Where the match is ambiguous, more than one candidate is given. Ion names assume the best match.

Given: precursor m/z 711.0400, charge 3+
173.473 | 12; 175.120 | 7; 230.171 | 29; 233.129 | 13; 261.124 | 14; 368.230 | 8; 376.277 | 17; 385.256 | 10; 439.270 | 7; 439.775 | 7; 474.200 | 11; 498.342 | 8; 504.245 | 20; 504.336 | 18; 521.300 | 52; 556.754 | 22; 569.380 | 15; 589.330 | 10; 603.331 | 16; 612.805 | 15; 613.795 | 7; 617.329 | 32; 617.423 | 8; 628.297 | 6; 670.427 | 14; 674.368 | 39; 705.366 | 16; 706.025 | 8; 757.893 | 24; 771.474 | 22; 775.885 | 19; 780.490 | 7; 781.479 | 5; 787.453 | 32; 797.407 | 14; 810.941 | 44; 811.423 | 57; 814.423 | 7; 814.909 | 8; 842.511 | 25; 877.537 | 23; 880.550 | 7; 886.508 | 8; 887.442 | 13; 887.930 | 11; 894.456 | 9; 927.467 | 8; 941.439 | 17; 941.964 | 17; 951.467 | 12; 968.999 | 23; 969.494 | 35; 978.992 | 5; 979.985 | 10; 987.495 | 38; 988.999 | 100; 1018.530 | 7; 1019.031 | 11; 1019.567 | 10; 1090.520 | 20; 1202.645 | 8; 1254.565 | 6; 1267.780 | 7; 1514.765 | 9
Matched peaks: -
Best match: no reliable match

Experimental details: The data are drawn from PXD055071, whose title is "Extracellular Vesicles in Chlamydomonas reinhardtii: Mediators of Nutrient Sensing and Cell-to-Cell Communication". Sample species: Chlamydomonas reinhardtii. Experimental condition: material: extracellular vesicles from culture medium. Protein digestion was performed with trypsin. For these measurements the instrument was Orbitrap Fusion and fragmentation was done by HCD.